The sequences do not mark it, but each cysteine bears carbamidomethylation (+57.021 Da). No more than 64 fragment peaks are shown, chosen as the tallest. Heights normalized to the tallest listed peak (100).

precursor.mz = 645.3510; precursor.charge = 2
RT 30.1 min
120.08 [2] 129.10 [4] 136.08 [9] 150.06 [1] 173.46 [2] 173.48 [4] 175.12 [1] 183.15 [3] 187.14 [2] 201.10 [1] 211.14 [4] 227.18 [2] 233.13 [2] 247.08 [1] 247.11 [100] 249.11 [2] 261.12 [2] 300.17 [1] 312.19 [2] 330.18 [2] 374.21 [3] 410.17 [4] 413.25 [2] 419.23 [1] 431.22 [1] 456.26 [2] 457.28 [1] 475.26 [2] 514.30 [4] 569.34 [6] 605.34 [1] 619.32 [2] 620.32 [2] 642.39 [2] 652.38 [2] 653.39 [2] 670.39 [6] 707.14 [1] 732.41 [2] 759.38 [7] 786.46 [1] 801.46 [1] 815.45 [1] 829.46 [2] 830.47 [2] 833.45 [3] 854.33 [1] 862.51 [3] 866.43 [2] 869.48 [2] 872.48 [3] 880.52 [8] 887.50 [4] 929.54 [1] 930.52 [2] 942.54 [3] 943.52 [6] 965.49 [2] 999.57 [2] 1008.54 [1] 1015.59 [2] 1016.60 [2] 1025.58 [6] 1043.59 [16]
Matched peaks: 150.06: y1 +M; 247.11: y2 +P; 410.17: y3 +Y; 620.32: y5 +PL; 456.26: b4; 569.34: b5 +L; 670.39: b6 +T; 880.52: b8 +PL; 1043.59: b9 +Y; 652.38: b6-H2O; 862.51: b8-H2O; 1025.58: b9-H2O; 129.10: a2; 642.39: a6; 1015.59: a9; 183.15: internal PL-CO; 211.14: internal PL; 233.13: internal YP-CO; 261.12: internal YP; 300.17: internal GK(gg); 312.19: internal LTP; 374.21: internal PLY; 413.25: internal GK(gg)L; 457.28: internal K(gg)LT; 514.30: internal GK(gg)LT; 136.08: immonium Y
Leading candidate: GVGK(gg)LTPLYPM
Estimated confidence: 0.99
Could also be: n/a
PTMs: a diglycine remnant of ubiquitin on K4 | Theoretical neutral mass: 1288.6849 Da | Bonds covered: 6 of 10 | From protein: Selenocysteine lyase (Scly, Q9JLI6) | Taxon: Mus musculus | Termini: one end was not made by the enzyme | Order not shown by the fragments: G1-K4, P7-L8

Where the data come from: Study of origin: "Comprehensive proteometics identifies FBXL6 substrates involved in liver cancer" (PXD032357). The sample derives from Mus musculus. The sample: material: liver tissue; health: tumour-adjacent tissue. The protease used was trypsin. The measurements used Orbitrap Fusion as the mass spectrometer and HCD for fragmentation.